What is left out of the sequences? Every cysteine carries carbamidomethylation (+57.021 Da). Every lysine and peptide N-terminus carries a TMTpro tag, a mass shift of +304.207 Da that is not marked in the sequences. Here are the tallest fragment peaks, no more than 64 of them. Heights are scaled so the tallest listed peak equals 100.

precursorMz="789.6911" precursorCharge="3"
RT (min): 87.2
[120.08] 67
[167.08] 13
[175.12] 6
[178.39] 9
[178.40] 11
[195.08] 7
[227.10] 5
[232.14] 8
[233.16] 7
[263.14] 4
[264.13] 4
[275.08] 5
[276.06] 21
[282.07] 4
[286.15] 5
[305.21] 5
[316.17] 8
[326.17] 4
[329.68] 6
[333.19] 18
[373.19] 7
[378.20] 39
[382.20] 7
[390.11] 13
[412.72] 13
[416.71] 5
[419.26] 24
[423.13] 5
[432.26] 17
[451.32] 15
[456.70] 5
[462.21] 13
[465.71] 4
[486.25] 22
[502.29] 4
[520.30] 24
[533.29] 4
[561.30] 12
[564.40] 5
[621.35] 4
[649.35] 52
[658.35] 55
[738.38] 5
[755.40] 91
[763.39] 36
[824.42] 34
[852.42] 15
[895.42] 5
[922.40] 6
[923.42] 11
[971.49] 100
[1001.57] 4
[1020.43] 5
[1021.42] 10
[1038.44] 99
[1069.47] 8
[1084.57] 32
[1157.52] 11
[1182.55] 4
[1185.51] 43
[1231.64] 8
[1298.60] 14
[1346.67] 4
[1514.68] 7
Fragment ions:
175.12 y1 +R
232.14 y2 +G
333.19 y3 +T
432.26 y4 +V
561.30 y5 +E
658.35 y6 +P
329.68 y6²⁺
755.40 y7 +P
378.20 y7²⁺
922.40 y8 +S[Phospho]
1069.47 y9 +F
1182.55 y10 +L
419.26 b1 +N
520.30 b2 +T
649.35 b3 +E
763.39 b4 +N
923.42 b5 +C
1038.44 b6 +D
1185.51 b7 +F
1298.60 b8 +L
738.38 y7-NH3
824.42 y8-H3PO4
412.72 y8-H3PO4²⁺
971.49 y9-H3PO4
486.25 y9-H3PO4²⁺
1084.57 y10-H3PO4
1231.64 y11-H3PO4
1346.67 y12-H3PO4
502.29 b2-H2O
1020.43 b6-H2O
1021.42 b6-NH3
1514.68 b10-H3PO4
621.35 a3
895.42 a5
1157.52 a7
227.10 internal PE
275.08 internal NC
276.06 internal CD
326.17 internal PEV
390.11 internal NCD
423.13 internal CDF
120.08 Imm-F
305.21 cleaved tag
Potential peptides:
- NTENCDFLFS[Phospho]PPEVTGR [confident]
Mods: phosphorylation on S10 | Calculated mass: 2366.0575 Da | Mass error: -2.5 ppm | Matched intensity: 86% | Bond coverage: 16 of 16 | Species: Homo sapiens | Residues whose order the peaks leave open: none

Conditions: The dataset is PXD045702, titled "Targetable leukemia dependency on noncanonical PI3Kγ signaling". Material from Homo sapiens was analysed. The sample: extract: phosphopeptide enrichment (Fe-NTA). The protease used was trypsin. The measurements used Orbitrap Fusion Lumos as the mass spectrometer and HCD for fragmentation.